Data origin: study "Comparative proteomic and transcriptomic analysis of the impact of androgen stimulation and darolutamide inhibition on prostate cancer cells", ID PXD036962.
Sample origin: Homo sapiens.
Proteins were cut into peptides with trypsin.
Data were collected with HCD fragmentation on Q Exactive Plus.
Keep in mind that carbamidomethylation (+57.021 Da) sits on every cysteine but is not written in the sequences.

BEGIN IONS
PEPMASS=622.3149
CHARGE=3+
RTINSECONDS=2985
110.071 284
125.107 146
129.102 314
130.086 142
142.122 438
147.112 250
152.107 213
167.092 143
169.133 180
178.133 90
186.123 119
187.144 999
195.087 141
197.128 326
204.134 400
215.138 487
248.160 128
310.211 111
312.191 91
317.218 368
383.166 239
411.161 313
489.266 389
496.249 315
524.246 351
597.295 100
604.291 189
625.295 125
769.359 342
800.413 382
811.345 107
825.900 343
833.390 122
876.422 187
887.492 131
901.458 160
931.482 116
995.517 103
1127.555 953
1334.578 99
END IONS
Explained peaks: imm. H at 110.071, y1-18 at 129.102, y1-17 at 130.086, y1 at 147.112, int. GH-28 at 167.092, y2-18 at 186.123, a2 at 187.144, int. GH at 195.087, b2-18 at 197.128, y2 at 204.134, b2 at 215.138, b3-18 at 310.211, y3 at 317.218, int. SEGH at 411.161, y5 at 489.266, y6 at 604.291, y15^2 at 769.359, y8 at 800.413, y16^2 at 825.900, y17^2 at 876.422, y9 at 901.458, y11 at 1127.555
Possible identities:
- LTLSEGHPETPVDGDLGK (prob. 0.99)
Modified residues: none
Formula: C80H129N21O30
Precursor error: +0.8 ppm
Matched intensity: 70%
Source protein: Protein prune homolog 2 (PRUNE2, Q8WUY3)
Residues: 2322-2339
Observed mass: 1863.923 Da
Residues the ladder does not order: S4-H7, P8-E9, P11-V12, G14-D15